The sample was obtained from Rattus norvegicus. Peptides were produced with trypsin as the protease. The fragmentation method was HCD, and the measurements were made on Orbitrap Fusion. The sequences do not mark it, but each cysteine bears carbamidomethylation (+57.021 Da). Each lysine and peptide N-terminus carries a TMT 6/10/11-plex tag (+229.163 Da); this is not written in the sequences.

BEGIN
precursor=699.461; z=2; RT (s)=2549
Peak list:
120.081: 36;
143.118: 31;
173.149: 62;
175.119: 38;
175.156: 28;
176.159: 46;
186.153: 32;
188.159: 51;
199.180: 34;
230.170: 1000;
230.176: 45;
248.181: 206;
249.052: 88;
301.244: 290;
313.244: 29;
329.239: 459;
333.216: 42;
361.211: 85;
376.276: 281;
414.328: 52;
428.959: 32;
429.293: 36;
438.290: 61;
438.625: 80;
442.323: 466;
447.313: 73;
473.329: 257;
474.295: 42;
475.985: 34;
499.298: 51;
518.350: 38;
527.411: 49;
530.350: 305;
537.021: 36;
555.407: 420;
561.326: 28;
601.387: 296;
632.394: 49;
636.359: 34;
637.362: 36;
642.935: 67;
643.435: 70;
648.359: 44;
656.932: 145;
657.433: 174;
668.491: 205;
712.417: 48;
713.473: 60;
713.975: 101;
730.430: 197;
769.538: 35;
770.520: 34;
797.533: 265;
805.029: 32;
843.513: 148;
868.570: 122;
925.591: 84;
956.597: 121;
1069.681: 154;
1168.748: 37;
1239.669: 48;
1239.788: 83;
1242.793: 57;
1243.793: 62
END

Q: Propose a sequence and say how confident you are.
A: VLLLEAGPK 0.99

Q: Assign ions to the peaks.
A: 376.276 = y1 +K, 473.329 = y2 +P, 530.350 = y3 +G, 601.387 = y4 +A, 730.430 = y5 +E, 843.513 = y6 +L, 956.597 = y7 +L, 1069.681 = y8 +L, 329.239 = b1 +V, 442.323 = b2 +L, 555.407 = b3 +L, 668.491 = b4 +L, 797.533 = b5 +E, 868.570 = b6 +A, 925.591 = b7 +G, 712.417 = y5-H2O, 301.244 = a1, 414.328 = a2, 527.411 = a3, 769.538 = a5, 230.170 = cleaved tag